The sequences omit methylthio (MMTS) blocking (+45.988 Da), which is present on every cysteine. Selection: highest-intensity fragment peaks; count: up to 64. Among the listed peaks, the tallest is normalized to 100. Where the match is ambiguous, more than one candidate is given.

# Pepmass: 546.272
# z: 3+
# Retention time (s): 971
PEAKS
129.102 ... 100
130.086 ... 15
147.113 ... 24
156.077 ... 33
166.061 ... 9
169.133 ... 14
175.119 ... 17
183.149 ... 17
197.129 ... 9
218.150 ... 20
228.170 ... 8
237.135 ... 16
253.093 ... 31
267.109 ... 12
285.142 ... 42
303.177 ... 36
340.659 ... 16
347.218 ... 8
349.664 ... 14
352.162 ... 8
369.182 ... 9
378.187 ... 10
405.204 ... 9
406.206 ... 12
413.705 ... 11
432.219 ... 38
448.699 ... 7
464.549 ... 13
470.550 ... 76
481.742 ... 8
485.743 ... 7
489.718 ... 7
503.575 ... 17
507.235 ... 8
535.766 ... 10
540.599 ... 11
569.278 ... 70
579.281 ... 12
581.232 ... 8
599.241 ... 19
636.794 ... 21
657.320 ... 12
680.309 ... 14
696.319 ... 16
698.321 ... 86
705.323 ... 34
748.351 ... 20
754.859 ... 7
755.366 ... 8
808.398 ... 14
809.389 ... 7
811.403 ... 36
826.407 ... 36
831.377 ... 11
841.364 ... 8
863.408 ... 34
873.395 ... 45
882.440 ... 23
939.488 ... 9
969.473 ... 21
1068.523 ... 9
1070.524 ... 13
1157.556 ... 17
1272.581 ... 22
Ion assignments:
  175.119 y1
  228.170 b2
  237.135 int. VH
  253.093 int. HD
  267.109 int. EH
  285.142 y4 2+
  303.177 y2
  340.659 y5-H2O 2+
  347.218 b3-H2O
  349.664 y5 2+
  352.162 int. VHD
  369.182 b7-H2O 2+
  378.187 b7 2+
  406.206 y6 2+
  413.705 b8 2+
  432.219 y3
  470.550 y12 3+
  503.575 y13 3+
  535.766 y9 2+
  540.599 p-NH3 3+
  569.278 y4
  579.281 y10 2+
  636.794 y11 2+
  680.309 y5-H2O
  696.319 y12-H2O 2+
  698.321 y5
  705.323 y12 2+
  754.859 y13 2+
  755.366 b7
  808.398 b8-H2O
  811.403 y6
  826.407 b8
  882.440 y7
  939.488 b9
  969.473 y8
  1068.523 b10
  1070.524 y9
  1157.556 y10
  1272.581 y11
Peptide: KVHDSTSAIEHEQR (confidence 99%)
Elemental formula: C67H109N23O25
Calculated mass: 1635.7965 Da
Share of listed intensity explained: 65%
Backbone bonds with an ion: 13 of 13
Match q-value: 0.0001
Precursor neutral mass: 1635.794 Da

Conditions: Organism of origin: Marchantia polymorpha. Cleavage enzyme: trypsin. The instrument in this experiment was Orbitrap Exploris 480; ions were fragmented by HCD.